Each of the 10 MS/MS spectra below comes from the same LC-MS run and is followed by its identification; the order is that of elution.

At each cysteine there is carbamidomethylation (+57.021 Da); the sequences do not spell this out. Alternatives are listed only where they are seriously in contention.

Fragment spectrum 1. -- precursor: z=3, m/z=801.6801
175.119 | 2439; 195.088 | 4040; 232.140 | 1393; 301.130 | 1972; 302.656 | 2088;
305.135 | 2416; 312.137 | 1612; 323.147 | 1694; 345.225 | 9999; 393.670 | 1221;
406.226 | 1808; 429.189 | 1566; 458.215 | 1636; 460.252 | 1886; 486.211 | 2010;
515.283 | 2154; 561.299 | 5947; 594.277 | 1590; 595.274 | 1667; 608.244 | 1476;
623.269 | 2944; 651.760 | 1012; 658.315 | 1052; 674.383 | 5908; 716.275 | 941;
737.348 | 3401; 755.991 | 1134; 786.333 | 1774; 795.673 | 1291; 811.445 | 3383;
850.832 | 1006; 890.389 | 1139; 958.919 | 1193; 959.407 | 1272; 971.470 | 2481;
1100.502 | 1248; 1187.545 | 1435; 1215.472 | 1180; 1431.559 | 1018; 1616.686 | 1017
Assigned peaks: y1 (175.119); y2 (232.140); y3 (345.225); y4 (460.252); y5 (561.299); y6 (674.383); y7 (811.445); y7 2+ (406.226); y8 (971.470); y9 (1100.502); y10 (1187.545); y10 2+ (594.277); y14 (1616.686); y15 2+ (890.389); y16 2+ (958.919); b2 (195.088); b3 (323.147); b4 (486.211); b5 (623.269); b5 2+ (312.137); b6 (786.333); b6 2+ (393.670); b7 2+ (429.189); b10 (1215.472); b10 2+ (608.244); b11 2+ (651.760); b12 (1431.559); b12 2+ (716.275); b3-H2O (305.135); a4 (458.215); a5 (595.274); precursor-NH3 3+ (795.673); internal YH (301.130)
Candidate: HGQYHYAENDSECHLTDLGR at M+1
Confidence in the match: 99%
Elemental formula: C100H144N32O36S; Protein match: Serine/threonine-protein phosphatase PGAM5, mitochondrial (A0A068Y3Q2)

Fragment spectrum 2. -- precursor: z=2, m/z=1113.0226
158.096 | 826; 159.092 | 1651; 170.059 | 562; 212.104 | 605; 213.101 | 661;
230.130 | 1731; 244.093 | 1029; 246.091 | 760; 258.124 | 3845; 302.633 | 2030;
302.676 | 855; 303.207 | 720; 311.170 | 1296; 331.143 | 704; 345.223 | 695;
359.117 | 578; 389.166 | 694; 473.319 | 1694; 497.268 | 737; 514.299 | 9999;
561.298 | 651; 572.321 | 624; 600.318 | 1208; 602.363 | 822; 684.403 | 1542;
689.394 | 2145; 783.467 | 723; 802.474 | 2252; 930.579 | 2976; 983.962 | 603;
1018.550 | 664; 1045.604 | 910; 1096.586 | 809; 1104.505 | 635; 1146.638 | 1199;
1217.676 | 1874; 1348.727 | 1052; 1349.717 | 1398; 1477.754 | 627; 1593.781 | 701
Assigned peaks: y4 (473.319); y5 (602.363); y6 (689.394); y7 (802.474); y8 (930.579); y9 (1045.604); y10 (1146.638); y11 (1217.676); y12 (1348.727); y13 (1477.754); y17 2+ (983.962); b2 (258.124); b3 (389.166); y9-H2O 2+ (514.299); a2 (230.130); internal NE (244.093); internal MN (246.091); internal NED (359.117); immonium W (159.092)
Candidate: WAMNEDEMATDKLSEGIRK at M+1
Confidence in the match: 99%
Elemental formula: C93H150N26O33S2; Protein match: Transaldolase (EmuJ_000092800, A0A087VYA8)

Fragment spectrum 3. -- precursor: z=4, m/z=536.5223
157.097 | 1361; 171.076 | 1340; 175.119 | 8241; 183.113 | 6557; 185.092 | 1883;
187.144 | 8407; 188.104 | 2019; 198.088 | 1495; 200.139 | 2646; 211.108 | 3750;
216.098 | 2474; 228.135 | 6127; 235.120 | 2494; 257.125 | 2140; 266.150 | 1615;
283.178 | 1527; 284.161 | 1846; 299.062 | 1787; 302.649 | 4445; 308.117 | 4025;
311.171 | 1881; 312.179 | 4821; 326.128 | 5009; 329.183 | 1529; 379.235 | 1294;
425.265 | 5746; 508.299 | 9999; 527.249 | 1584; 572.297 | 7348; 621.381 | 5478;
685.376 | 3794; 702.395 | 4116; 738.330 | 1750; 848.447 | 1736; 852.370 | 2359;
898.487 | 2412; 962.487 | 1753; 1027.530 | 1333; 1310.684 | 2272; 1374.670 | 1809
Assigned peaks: y1 (175.119); y2 (312.179); y3 (425.265); y4 (572.297); y5 (685.376); y6 (848.447); y7 (962.487); y11 (1374.670); b2 (228.135); b3 (329.183); y4-CH4SO (508.299); y5-CH4SO (621.381); y7-CH4SO (898.487); y8-CH4SO (1027.530); y11-CH4SO (1310.684); b2-NH3 (211.108); b3-H2O (311.171); a2 (200.139); internal PSV-H2O (266.150); internal PSV (284.161); internal GMH (326.128); internal PSVEN (527.249)
Candidate: LNTIGMHPSVENYLM[+15.9949]LHR at M+2
Confidence in the match: 99%
Elemental formula: C93H149N27O27S2; Protein match: Ndr (EmuJ_001065500, A0A068YLB9)

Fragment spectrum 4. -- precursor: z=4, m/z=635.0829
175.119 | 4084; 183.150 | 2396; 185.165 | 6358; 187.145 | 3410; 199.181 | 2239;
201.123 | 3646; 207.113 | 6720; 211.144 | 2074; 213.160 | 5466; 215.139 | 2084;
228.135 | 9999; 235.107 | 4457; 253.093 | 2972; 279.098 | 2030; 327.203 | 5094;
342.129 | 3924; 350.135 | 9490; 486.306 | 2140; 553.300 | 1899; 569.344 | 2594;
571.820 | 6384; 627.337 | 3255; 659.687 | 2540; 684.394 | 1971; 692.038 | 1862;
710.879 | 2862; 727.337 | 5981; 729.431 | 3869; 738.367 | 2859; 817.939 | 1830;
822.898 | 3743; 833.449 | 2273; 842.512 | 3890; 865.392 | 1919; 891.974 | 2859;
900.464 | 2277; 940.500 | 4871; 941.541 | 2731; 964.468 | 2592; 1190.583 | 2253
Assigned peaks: y9 2+ (571.820); y15 2+ (891.974); y16 2+ (940.500); y16 3+ (627.337); y17 3+ (659.687); y18 3+ (692.038); b2 (235.107); b3 (350.135); a2 (207.113)
Candidate: AYDIPPPPLEVSDKRWPGLEEK at M+1
Confidence in the match: 90%
Elemental formula: C117H178N28O35; Protein match: phosphoglycerate mutase (2,3-diphosphoglycerate-dependent) (EmuJ_000799500, A0A068YDW9)

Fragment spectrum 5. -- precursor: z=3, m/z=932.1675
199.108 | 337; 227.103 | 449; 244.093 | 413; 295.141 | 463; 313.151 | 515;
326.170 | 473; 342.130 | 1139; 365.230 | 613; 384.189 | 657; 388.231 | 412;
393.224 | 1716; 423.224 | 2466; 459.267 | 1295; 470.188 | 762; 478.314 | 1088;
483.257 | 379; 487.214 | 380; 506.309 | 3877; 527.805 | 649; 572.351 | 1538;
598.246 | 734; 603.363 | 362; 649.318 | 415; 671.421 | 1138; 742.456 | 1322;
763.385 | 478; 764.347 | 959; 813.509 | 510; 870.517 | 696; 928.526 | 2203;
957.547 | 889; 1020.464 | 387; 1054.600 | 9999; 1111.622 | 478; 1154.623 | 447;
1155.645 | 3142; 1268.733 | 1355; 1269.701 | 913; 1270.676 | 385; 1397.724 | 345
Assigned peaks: y3 (388.231); y4 (459.267); y5 (572.351); y6 (671.421); y7 (742.456); y8 (870.517); y9 (957.547); y10 (1054.600); y10 2+ (527.805); y11 (1155.645); y12 (1268.733); b4 (393.224); b5 (506.309); b6 (603.363); b9 (928.526); b11 (1154.623); b14 2+ (763.385); a4 (365.230); a5 (478.314); internal TP (199.108); internal PE (227.103); internal DQ (244.093); internal PSQ-H2O (295.141); internal PSQ (313.151); internal PID (326.170); internal DPE (342.130); internal PSQA (384.189); internal PPID (423.224); internal PEDQ (470.188); internal PSQAV (483.257); internal PEDQQ (598.246); internal PPIDPE (649.318)
Candidate: LAAHLPPIDPEDQQLTPSQAVIANVR at M+1
Confidence in the match: 99%
Elemental formula: C123H201N35O39; Protein match: Adhesion regulating molecule 1 (A0A068Y5M1)

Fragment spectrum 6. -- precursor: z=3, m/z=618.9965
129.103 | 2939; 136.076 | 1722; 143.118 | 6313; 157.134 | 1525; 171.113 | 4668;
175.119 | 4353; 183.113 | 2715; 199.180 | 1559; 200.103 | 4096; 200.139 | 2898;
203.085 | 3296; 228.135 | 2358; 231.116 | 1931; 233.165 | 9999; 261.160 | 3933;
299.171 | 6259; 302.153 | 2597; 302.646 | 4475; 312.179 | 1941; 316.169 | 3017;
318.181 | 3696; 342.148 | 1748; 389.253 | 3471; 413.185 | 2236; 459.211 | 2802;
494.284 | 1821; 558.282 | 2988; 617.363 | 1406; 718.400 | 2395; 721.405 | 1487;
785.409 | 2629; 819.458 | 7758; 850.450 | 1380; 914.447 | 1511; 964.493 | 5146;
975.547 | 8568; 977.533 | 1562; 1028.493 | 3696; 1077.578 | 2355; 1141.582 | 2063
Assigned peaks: y1 (175.119); y2 (312.179); y3 (459.211); y4 (558.282); y6 (785.409); y7 (914.447); y8 (1028.493); y9 (1141.582); b2 (171.113); b3 (299.171); y4-CH4SO (494.284); y7-CH4SO (850.450); y8-CH4SO (964.493); y9-CH4SO (1077.578); a2 (143.118); internal VMA (302.153); internal MAL (316.169)
Candidate: VAQVMALLNENLVM[+15.9949]HR at M+1
Confidence in the match: 99%
Elemental formula: C79H136N24O23S2; Protein match: Gelsolin (EmuJ_000882300, A0A068Y9I0)

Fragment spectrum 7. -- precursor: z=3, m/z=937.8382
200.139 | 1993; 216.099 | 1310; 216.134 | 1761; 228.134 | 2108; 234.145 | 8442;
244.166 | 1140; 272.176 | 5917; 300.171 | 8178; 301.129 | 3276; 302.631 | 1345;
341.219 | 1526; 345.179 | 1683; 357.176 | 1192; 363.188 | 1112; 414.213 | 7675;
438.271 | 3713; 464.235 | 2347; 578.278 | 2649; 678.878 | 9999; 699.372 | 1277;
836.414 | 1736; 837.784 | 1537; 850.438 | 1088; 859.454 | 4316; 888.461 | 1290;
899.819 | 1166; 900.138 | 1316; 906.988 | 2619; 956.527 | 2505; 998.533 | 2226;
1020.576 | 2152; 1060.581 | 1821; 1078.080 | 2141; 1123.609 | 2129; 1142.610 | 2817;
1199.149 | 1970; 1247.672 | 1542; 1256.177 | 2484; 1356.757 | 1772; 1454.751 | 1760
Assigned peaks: y2 (234.145); y3 (363.188); y4 (464.235); y5 (578.278); y8 (859.454); y12 (1356.757); y12 2+ (678.878); y15 2+ (850.438); y16 2+ (906.988); y17 2+ (956.527); y18 2+ (1020.576); y19 2+ (1078.080); y20 2+ (1142.610); y21 2+ (1199.149); y22 2+ (1256.177); y22 3+ (837.784); b2 (300.171); b3 (414.213); b8 (998.533); b12 (1454.751); b18 2+ (1060.581); y2-H2O (216.134); y3-H2O (345.179); y22-NH3 2+ (1247.672); a2 (272.176); internal NL-CO (200.139); internal NT (216.099); internal NL (228.134); internal WN (301.129); internal NLE (357.176)
Candidate: IWNLEDKVLVEDLRVEPAINTESK at M+1
Confidence in the match: 99%
Elemental formula: C125H204N32O41; Protein match: Small ribosomal subunit protein RACK1 (EmuJ_001132500, A0A068YN68)

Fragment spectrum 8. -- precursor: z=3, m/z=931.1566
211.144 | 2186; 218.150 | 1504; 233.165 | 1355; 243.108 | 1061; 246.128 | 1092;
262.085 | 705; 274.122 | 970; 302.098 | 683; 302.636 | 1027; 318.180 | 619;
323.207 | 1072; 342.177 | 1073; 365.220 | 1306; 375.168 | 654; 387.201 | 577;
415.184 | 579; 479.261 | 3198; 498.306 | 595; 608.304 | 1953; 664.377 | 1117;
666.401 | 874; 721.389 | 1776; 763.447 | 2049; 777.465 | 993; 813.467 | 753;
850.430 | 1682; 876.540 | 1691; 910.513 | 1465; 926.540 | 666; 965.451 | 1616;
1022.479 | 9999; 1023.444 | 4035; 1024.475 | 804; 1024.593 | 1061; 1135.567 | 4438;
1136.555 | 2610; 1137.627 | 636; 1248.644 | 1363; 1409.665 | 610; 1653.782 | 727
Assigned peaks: y2 (218.150); y3 (365.220); y4 (479.261); y5 (608.304); y6 (721.389); y7 (850.430); y8 (965.451); y9 (1022.479); y10 (1135.567); y11 (1248.644); y15 (1653.782); b2 (211.144); b7 (777.465); b8 (876.540); internal NQ (243.108); internal CL-CO (246.128); internal TC (262.085); internal CL (274.122); internal GDE (302.098); internal FIG (318.180); internal PPK (323.207); internal VNQ (342.177); internal TCL (375.168); internal LGDE (415.184); internal PPKVNQ (664.377)
Candidate: IPPKVNQVFIGSTCLLGDELENFAK at M+2
Confidence in the match: 99%
Elemental formula: C126H201N31O38S; Protein match: GCS light chain (EmuJ_000887650, A0A068YG87)

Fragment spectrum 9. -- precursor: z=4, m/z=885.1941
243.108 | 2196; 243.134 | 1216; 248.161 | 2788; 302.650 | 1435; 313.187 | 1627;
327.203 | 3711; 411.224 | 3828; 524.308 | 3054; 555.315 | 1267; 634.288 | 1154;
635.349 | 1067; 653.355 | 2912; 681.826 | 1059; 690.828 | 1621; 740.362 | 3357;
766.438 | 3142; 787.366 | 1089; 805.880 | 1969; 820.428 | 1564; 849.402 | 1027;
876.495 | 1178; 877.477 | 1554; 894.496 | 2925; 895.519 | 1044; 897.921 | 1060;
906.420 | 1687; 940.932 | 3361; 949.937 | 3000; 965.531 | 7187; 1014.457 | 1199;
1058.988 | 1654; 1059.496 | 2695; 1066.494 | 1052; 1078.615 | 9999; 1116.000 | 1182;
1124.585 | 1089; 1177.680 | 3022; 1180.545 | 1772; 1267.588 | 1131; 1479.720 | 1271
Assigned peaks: y2 (248.161); y3 (411.224); y4 (524.308); y5 (653.355); y6 (766.438); y7 (894.496); y8 (965.531); y9 (1078.615); y10 (1177.680); b3 (327.203); b13 2+ (690.828); b14 (1479.720); b14 2+ (740.362); b15 2+ (805.880); b16 2+ (849.402); b17 2+ (906.420); b18 2+ (949.937); b20 2+ (1058.988); b21 2+ (1116.000); b13-H2O 2+ (681.826); b18-H2O 2+ (940.932); b19-H2O 2+ (1014.457); internal NQ (243.108); internal IE (243.134); internal LAQ (313.187); b20 2+ iso1 (1059.496)
Candidate: LVNLGCAHGHSSFVMSNSFANQVLAQIELYTK at M+2
Confidence in the match: 95%
Elemental formula: C156H243N43O47S2; Protein match: Adenosylhomocysteinase (EmuJ_000076900, A0A087VXV3)

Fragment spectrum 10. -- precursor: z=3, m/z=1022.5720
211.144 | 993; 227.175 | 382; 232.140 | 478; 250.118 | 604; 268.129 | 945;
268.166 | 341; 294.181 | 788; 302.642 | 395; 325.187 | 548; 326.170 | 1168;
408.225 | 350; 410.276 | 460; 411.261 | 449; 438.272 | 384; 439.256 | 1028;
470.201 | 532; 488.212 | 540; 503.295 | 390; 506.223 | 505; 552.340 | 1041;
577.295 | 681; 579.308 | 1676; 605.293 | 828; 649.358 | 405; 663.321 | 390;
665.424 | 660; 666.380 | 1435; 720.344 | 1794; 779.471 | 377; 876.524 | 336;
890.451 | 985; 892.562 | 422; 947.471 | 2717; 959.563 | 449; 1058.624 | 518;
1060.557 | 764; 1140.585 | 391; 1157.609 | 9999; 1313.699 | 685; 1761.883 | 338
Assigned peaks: y2 (232.140); y5 (503.295); y6 (663.321); y7 (720.344); y9 (890.451); y10 (947.471); y11 (1060.557); y12 (1157.609); y12 2+ (579.308); y14 (1313.699); y18 (1761.883); b2 (227.175); b5 (552.340); b6 (665.424); y12-NH3 (1140.585); internal LP (211.144); internal PLG (268.166); internal LNP (325.187); internal PID (326.170); internal PLTV (411.261); internal ILNP (438.272); internal LPID (439.256); internal PSTYG (506.223); internal PSTYGV (605.293); internal PIDILN (666.380)
Candidate: LLPIDILNPLTVPSTYGVPLGGIGCGTIGR at M+2
Confidence in the match: 90%
Elemental formula: C139H231N35O40S; Protein match: Non lysosomal glucosylceramidase (EmuJ_000876700, A0A068YFZ6)

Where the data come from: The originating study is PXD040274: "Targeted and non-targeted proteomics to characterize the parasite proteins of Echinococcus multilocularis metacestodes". Sample: Echinococcus multilocularis. Conditions of this sample: material: metacestode vesicle tissue; method: nanoLC C18, Q Exactive, data-dependent label-free. Protein cleavage by trypsin. The peptide ions were fragmented by HCD.